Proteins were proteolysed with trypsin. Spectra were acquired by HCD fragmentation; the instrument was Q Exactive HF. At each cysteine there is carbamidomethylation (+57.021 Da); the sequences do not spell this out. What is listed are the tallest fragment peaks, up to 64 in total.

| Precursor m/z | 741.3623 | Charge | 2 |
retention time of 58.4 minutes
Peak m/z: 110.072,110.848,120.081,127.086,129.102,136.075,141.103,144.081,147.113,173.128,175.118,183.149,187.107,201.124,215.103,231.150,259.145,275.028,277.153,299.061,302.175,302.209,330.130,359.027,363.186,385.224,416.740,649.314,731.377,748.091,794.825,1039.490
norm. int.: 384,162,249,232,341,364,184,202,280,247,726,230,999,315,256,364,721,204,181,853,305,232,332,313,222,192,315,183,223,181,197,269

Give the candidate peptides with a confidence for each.
- DVDLNYLASQTDK (confidence 99%)

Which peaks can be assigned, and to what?
y1 147.113, y3 363.186, y6 649.314, b2 215.103, b3 330.130, y1-H2O 129.102, a2 187.107, immonium Y 136.075

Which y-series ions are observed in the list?
y1, y3 and y6.

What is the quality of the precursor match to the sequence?
m/z (calc) = 741.3596; error = +3.7 ppm.

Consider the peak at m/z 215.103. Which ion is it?
The m/z 215.103 peak is b2, meaning the first 2 residues (DV), charge 1+.